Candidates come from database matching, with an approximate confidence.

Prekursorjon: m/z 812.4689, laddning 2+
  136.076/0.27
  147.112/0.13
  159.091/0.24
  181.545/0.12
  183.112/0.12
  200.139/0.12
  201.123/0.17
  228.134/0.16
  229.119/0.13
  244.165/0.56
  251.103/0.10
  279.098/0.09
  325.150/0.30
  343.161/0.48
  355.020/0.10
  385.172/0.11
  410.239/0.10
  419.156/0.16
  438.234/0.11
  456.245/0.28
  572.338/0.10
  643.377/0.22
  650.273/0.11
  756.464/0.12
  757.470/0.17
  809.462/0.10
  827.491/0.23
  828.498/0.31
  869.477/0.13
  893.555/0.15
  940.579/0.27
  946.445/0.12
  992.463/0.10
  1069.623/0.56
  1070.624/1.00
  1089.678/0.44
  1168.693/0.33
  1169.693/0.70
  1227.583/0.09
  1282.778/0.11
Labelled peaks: 147.112 is y1; 244.165 is y2; 572.338 is y5; 643.377 is y6; 756.464 is y7; 827.491 is y8; 940.579 is y9; 1069.623 is y10; 1168.693 is y11; 229.119 is b2; 343.161 is b3; 456.245 is b4; 325.150 is b3-H2O; 438.234 is b4-H2O; 201.123 is a2; 200.139 is internal-NL-CO; 228.134 is internal-NL
Sequence: EVNLVELALATNIPK - confident, 99%
Molecular formula: C73H126N18O23; Mass error: -0.7 ppm; Matched intensity: 46%; Protein: TAF6-like RNA polymerase II p300/CBP-associated factor-associated factor 65 kDa subunit 6L (TAF6L, Q9Y6J9); Organism: Homo sapiens; Order not shown by the fragments: E1-V2, T11-I13

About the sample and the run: The material is from Homo sapiens. Sample details: strain: JVM2; material: nuclear protein extract; genotype: BioID2-SOX11 fusion; treatment: doxycycline 0.1 ug/mL and biotin 50 uM; time: 24 h; extract: streptavidin pull-down of biotinylated proteins. Enzyme used for proteolysis: trypsin. Recorded with HCD fragmentation (instrument: Orbitrap Fusion Lumos).